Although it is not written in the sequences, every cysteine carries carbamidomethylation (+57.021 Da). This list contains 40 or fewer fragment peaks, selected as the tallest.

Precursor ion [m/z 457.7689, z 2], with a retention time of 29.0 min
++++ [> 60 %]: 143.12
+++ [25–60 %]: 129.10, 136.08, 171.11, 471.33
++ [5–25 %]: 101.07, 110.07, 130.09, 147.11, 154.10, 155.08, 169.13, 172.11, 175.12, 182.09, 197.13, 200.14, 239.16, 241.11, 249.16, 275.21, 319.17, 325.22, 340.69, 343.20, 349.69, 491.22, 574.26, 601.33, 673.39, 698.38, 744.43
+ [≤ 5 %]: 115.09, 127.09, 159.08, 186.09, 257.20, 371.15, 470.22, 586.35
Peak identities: 147.11: y1 +K, 275.21: y2 +K, 471.33: y4 +PV, 586.35: y5 +D, 673.39: y6 +S, 744.43: y7 +A, 171.11: b2 +GL, 129.10: y1-18, 130.09: y1-17, 257.20: y2-18, 143.12: a2, 159.08: internal AS, 169.13: internal PV-28, 197.13: internal PV, 325.22: internal PVK, 371.15: internal ASDP
Proposed peptides:
1. GLASDPVKK 99%
PTMs: none
Formula: C40H71N11O13
Calculated monoisotopic mass: 913.5233 Da
Explained intensity: 61%
Cleavages seen: 6 of 8
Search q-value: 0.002
Protein match: Chlorophyll a-b binding protein CP29.2, chloroplastic (LHCB4.2, Q9XF88)
Organism: Arabidopsis thaliana
Neutral mass: 913.523 Da
Order taken from the database: G1-L2, P6-V7

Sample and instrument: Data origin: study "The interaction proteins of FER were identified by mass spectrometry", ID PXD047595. Sample origin: Arabidopsis thaliana. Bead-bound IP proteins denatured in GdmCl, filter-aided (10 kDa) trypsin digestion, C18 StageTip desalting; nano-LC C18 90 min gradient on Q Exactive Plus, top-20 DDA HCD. Enzyme: trypsin. Tandem mass spectra were obtained on Q Exactive Plus by means of HCD fragmentation.